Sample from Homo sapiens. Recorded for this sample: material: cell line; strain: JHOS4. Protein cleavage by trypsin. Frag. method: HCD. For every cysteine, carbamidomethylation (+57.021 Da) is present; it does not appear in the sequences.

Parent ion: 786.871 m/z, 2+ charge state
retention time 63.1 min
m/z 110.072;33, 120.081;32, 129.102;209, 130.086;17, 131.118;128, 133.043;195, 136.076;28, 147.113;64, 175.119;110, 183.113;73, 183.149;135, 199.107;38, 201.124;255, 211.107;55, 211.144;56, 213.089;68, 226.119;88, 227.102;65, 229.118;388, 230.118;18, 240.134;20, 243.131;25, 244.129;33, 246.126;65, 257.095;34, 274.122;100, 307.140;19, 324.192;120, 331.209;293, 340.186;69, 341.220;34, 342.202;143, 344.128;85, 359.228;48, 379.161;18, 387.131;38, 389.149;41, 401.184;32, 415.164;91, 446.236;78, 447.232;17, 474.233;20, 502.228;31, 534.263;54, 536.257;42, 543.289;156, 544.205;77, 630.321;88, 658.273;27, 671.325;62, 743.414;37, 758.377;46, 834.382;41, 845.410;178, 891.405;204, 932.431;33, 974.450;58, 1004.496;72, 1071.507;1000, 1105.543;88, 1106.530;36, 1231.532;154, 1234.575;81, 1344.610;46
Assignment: EVLCPESQSPN[+0.9840]GVR
Posterior probability: 99%
Also possible: none close
Mods: deamidation on N11 | Matched intensity: 63% | Bonds covered: 11 of 13 | Organism: Homo sapiens
Peak annotations: 133.043 is imm C(cam), 175.119 is y1, 199.107 is internal PE-28, 201.124 is a2, 211.107 is b2-18, 213.089 is internal PN[+0.9840], 227.102 is internal PE, 229.118 is b2, 246.126 is internal LC-28, 274.122 is internal LC, 324.192 is b3-18, 331.209 is y3, 342.202 is b3, 387.131 is internal CPE, 446.236 is y4, 502.228 is b4, 536.257 is y10(2+), 543.289 is y5, 630.321 is y6, 758.377 is y7, 845.410 is y8, 974.450 is y9, 1071.507 is y10, 1231.532 is y11, 1344.610 is y12